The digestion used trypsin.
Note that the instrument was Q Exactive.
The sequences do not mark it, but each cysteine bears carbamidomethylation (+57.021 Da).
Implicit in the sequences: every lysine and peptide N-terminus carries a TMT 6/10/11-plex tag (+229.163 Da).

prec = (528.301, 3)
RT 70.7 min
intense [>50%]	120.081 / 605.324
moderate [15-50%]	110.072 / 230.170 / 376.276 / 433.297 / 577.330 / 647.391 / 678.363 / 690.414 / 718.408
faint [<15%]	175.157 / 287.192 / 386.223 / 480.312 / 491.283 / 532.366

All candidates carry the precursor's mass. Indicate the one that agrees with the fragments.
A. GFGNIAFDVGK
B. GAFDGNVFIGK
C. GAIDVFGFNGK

A
Ion matches (b and y): 8 for A, 3 for B and 3 for C.

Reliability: 99%
Annotated peaks: 120.081: immonium F | 230.170: intact tag | 287.192: b1 | 376.276: y1 | 433.297: y2 | 491.283: b3 | 532.366: y3 | 577.330: a4 | 605.324: b4 | 647.391: y4 | 690.414: a5 | 718.408: b5